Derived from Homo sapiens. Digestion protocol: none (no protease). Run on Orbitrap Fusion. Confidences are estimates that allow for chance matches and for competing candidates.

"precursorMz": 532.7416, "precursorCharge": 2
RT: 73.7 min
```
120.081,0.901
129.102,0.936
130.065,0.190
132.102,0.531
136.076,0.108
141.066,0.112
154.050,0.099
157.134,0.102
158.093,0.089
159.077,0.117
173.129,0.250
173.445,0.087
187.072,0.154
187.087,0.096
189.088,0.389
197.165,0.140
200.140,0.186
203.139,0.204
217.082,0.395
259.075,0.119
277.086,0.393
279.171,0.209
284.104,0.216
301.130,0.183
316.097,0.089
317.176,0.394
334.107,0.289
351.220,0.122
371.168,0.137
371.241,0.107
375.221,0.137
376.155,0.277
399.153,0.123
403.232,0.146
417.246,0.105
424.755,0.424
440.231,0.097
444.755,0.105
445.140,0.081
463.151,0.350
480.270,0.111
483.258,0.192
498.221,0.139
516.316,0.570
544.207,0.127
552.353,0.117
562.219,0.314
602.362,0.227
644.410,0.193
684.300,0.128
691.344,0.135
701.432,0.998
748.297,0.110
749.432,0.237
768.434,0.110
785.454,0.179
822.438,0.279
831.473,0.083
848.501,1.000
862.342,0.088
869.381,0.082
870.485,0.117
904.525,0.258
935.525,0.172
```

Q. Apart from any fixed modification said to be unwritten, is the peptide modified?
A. Yes; oxidation on M3.

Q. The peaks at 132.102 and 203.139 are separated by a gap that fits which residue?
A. The spacing comes out at 71.037. That corresponds to alanine (A), residue mass 71.037.

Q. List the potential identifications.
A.
  GEM[Oxidation]EVWNAI, probability 0.99

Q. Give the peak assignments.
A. 132.10 (y_1) | 203.14 (y_2) | 187.07 (b_2) | 334.11 (b_3) | 463.15 (b_4) | 562.22 (b_5) | 748.30 (b_6) | 862.34 (b_7) | 316.10 (b_3-H2O) | 399.15 (b_4-CH4SO) | 445.14 (b_4-H2O) | 498.22 (b_5-CH4SO) | 544.21 (b_5-H2O) | 684.30 (b_6-CH4SO) | 869.38 (b_8-CH4SO) | 159.08 (a_2)

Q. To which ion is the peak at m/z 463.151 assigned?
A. m/z 463.151 corresponds to b_4, i.e. the first 4 residues (GEME), charge 1+.